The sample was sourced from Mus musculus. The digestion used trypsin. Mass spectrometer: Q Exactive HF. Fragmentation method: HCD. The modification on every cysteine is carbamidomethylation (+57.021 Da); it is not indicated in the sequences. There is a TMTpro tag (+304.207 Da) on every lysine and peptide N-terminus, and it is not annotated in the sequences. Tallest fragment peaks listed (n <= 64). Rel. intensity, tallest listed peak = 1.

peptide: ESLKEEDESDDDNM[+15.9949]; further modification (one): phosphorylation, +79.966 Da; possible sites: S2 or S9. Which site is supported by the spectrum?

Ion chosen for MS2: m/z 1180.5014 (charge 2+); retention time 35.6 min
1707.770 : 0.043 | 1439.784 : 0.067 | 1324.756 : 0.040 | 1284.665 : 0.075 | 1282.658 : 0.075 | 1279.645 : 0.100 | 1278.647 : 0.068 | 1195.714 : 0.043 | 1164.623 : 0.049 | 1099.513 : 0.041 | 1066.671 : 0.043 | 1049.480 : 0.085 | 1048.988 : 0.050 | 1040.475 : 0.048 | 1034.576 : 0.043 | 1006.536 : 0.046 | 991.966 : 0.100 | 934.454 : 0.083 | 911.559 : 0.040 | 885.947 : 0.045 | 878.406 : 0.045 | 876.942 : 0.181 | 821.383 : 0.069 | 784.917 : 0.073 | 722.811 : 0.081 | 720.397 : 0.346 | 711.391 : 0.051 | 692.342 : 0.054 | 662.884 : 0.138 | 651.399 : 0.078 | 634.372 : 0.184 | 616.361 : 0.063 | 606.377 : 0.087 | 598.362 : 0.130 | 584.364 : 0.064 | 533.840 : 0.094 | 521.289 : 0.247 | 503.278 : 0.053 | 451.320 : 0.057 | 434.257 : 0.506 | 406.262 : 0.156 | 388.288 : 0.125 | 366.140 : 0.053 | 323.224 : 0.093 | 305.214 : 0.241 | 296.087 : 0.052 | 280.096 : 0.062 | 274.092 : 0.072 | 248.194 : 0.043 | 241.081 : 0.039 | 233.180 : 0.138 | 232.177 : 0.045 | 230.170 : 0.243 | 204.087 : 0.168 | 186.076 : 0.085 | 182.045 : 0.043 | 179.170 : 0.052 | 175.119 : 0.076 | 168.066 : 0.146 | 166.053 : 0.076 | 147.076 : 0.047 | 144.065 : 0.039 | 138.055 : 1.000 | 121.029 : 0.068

The site is S9: ESLKEEDES[+79.9663]DDDNM[+15.9949]. The site that agrees with b2 at 521.289, b3 at 634.372 and b7(2+) at 720.397 is S9 and not S2.

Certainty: 99%
Identified fragments: y1 = 166.053 | y2 = 280.096 | whole tag = 305.214 | a1 = 406.262 | b1 = 434.257 | b2-H2O = 503.278 | b2 = 521.289 | a3 = 606.377 | b3-H2O = 616.361 | b3 = 634.372 | b7-H2O(2+) = 711.391 | b7(2+) = 720.397 | b8(2+) = 784.917 | b10-H3PO4(2+) = 876.942 | b11-H3PO4(2+) = 934.454 | b12-H3PO4(2+) = 991.966 | b13-H3PO4(2+) = 1048.988 | b4 = 1066.671 | b5 = 1195.714 | b6 = 1324.756 | b7 = 1439.784